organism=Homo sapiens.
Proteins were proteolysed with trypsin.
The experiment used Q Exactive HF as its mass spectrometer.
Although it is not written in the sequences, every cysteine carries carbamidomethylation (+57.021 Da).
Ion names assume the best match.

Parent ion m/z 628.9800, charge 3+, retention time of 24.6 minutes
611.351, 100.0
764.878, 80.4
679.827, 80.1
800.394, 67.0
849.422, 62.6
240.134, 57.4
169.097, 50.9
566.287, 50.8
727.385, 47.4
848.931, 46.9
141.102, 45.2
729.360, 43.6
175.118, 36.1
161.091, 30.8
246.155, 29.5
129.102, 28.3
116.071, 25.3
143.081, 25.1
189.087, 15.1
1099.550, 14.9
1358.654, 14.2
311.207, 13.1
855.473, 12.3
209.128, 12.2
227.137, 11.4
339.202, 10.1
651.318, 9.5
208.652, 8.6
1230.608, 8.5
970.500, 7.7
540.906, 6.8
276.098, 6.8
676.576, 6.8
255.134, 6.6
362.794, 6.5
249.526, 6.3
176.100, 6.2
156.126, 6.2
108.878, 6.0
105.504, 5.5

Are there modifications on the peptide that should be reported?
No reportable modification.

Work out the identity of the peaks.
internal-PA-CO 141.102
internal-AA 143.081
a2 161.091
internal-PA 169.097
y1 175.118
b2 189.087
internal-PAA 240.134
internal-PAAV 339.202
b7-H2O 566.287
y11^2 651.318
y12^2 679.827
y6 727.385
y13^2 729.360
y14^2 764.878
y15^2 800.394
y16^2 848.931
y7 855.473
y8 970.500
y9 1099.550
y10 1230.608
y12 1358.654

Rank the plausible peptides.
STPAAVGAMEDKSAEHKR (near certain, 99%)